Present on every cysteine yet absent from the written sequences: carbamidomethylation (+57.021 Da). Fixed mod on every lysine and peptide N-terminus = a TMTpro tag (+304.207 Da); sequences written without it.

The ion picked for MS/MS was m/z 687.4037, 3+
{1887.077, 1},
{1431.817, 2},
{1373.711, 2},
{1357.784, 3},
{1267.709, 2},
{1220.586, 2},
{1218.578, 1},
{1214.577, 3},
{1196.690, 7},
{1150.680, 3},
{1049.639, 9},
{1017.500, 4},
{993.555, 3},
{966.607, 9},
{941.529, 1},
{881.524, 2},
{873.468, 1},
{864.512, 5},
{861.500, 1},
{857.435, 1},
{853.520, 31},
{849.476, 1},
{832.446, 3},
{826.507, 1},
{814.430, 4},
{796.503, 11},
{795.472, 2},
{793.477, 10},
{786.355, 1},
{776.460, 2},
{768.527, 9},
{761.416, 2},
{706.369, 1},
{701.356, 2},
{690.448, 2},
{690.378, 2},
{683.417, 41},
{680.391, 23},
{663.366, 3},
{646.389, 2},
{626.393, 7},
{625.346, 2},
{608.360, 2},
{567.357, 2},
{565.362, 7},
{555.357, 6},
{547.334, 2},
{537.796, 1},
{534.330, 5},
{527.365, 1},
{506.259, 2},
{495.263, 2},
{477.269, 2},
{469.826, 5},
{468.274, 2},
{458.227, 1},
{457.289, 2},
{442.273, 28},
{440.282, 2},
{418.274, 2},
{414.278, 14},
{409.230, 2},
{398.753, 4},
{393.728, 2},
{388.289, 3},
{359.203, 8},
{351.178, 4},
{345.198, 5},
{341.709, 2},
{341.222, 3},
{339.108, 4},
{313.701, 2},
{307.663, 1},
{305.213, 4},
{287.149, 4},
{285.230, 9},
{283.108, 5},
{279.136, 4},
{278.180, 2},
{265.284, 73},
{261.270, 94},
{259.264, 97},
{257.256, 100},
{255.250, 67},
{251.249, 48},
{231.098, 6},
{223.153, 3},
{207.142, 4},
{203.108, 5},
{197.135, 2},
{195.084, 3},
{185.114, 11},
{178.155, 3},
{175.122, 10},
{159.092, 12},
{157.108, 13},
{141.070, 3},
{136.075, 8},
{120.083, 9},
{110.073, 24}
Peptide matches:
1. HLAGLGLTEAIDKN: 0.99
Mods: only the fixed ones; Monoisotopic mass: 2059.1923 Da; Precursor error: -1.5 ppm; Share of listed intensity explained: 26%; Backbone bonds with an ion: 12 of 13; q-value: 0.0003; Neutral mass: 2059.189 Da; Termini: one end was not made by the enzyme; Order not shown by the fragments: K13-N14
Matched peaks: 110.073 = imm. H; 278.180 = b2 2+; 305.213 = cleaved tag; 313.701 = b3 2+; 398.753 = b5 2+; 414.278 = a1; 442.273 = b1; 527.365 = a2; 534.330 = b8 2+; 555.357 = b2; 565.362 = y2; 626.393 = b3; 663.366 = y3-NH3; 680.391 = y3; 683.417 = b4; 793.477 = y4; 796.503 = b5; 853.520 = b6; 864.512 = y5; 966.607 = b7; 993.555 = y6; 1049.639 = b8-H2O; 1196.690 = b9

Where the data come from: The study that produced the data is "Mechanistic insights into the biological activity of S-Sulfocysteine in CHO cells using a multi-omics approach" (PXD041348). The biological material was derived from Cricetulus griseus. Sample conditions: run type: fraction series; strain: CHO-K1 GS; material: cells; extract: tryptic peptides, high pH reversed-phase fraction; fraction: fraction 3. enzyme=trypsin. Tandem mass spectra were obtained on timsTOF Pro.